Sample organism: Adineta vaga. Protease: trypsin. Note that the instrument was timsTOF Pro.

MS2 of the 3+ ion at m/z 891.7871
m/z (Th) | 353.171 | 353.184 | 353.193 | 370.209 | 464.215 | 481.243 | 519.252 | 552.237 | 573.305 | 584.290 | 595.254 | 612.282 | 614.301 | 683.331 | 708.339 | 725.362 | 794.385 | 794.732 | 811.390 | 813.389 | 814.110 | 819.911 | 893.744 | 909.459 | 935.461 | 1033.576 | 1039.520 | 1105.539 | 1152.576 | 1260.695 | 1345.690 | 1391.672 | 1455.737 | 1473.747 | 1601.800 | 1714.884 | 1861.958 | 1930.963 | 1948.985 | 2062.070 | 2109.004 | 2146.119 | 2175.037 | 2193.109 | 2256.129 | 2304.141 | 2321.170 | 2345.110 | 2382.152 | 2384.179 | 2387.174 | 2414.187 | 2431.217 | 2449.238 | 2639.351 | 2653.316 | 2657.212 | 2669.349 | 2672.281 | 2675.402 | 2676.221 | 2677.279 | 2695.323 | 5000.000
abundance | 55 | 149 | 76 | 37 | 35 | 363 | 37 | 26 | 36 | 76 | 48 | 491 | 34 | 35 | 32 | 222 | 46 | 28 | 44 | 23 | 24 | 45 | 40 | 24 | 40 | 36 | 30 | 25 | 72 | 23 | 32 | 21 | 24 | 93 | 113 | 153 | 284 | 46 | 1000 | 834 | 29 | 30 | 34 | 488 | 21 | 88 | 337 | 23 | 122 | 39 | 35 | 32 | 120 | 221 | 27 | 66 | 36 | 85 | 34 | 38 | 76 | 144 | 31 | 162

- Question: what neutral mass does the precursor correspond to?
  Applying (m/z − 1.00728) × 3 yields 2672.339 Da.

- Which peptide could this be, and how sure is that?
  1. (-17.03)-QIQQMISFIQQEAAEKVEEIEAK (confidence 99%)

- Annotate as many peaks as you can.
  1948.985 = y17, 2062.070 = y18, 612.282 = b5, 2193.109 = y19, 481.243 = b4, 2321.170 = y20, 1861.958 = y16, 725.362 = b6, 2449.238 = y21, 1714.884 = y15, 353.184 = b3, 2431.217 = y21-H2O, 1601.800 = y14, 1473.747 = y13, 2304.141 = y20-NH3, 584.290 = a5, 1152.576 = y20-NH3(2+), 595.254 = b5-NH3, 1930.963 = y17-H2O, 794.385 = b7-H2O, 370.209 = internal IQQ, 573.305 = y10(2+), 464.215 = b4-NH3, 1345.690 = y12, 708.339 = b6-NH3, 1455.737 = y13-H2O